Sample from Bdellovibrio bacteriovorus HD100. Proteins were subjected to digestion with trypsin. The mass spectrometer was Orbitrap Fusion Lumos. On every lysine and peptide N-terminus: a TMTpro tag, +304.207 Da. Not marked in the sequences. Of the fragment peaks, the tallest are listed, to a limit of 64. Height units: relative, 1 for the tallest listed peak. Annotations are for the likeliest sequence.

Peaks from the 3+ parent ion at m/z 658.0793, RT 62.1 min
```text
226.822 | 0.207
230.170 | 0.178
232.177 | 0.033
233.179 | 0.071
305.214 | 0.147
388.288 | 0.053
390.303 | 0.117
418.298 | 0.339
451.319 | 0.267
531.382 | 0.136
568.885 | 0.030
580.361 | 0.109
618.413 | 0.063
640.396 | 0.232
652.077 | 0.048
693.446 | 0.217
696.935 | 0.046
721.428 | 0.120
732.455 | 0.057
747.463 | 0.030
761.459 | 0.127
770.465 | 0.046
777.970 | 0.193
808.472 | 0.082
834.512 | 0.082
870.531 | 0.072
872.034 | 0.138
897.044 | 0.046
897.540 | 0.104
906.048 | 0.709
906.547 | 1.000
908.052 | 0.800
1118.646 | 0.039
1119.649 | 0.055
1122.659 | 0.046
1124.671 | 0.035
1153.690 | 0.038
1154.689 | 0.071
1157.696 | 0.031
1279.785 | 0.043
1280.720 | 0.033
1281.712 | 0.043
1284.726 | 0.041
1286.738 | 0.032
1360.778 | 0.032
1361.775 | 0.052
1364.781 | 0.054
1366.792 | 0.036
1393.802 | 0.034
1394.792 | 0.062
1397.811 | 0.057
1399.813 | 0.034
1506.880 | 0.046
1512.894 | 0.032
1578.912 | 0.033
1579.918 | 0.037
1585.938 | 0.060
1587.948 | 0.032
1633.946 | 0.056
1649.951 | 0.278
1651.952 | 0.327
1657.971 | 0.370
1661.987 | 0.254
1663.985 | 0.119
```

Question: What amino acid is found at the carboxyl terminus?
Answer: It is lysine (K).

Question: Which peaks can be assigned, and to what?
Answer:
  451.32 y1
  580.36 y2
  693.45 y3
  808.47 y4
  721.43 y7++
  777.97 y8++
  418.30 b1
  531.38 b2
  618.41 b3
  732.46 b4
  1279.79 b6
  640.40 b6++
  696.94 b7++
  761.46 b8++
  390.30 a1
  652.08 p-H2O+++
  747.46 int. LSNK
  305.21 cleaved tag

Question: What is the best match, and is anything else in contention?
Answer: ILSNKDLEK
Confidence: 99%

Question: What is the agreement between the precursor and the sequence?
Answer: Taking 658.0801 as the calculated m/z, the error equals -1.3 ppm.

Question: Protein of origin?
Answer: Beta-ketoacyl-[acyl-carrier-protein] synthase III (fabH, A0A150WE27), residues 20 to 28.

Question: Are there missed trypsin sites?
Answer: 1, on the C-terminal side of K5.